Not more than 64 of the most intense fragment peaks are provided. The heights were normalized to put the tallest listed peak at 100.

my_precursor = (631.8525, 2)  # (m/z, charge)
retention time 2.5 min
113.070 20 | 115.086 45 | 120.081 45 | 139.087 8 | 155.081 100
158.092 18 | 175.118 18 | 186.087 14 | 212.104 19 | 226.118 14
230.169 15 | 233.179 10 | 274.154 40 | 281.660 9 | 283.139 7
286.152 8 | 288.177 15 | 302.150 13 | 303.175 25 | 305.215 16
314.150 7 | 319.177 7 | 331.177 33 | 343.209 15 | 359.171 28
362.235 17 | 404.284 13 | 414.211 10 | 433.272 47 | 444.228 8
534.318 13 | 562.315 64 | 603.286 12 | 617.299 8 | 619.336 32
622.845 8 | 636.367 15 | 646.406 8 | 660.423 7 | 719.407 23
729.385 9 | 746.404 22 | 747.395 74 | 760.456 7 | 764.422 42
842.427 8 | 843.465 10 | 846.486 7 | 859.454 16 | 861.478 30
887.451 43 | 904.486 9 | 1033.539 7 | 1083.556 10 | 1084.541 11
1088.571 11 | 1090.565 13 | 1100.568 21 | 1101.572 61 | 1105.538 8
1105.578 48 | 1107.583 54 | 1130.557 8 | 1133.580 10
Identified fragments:
y1 175.118
y3 303.175
y6 617.299
b1 404.284
b3 646.406
b4 760.456
b8 1088.571
y1-NH3 158.092
y3-NH3 286.152
y4-H2O 414.211
precursor-H2O++ 622.845
intact tag 305.215
Candidate sequences:
- (tmtpro)-VLENAEGAR 90%
Formula: C47[13C]7H92N14[15N]2O18 | Precursor mass error: -3.7 ppm | Cleavages seen: 5 of 8 | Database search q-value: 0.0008 | Species: Homo sapiens | Observed mass: 1261.690 Da | Order taken from the database: L2-E3, A5-E6, G7-A8

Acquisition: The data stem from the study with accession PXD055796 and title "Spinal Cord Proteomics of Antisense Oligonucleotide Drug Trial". Sample from Homo sapiens. Sample details: run type: fraction series; material: spinal cord tissue; extract: high-pH reversed-phase peptide fraction; fraction: 58. The proteins underwent trypsin digestion. MS instrument: Orbitrap Astral | fragmentation: HCD.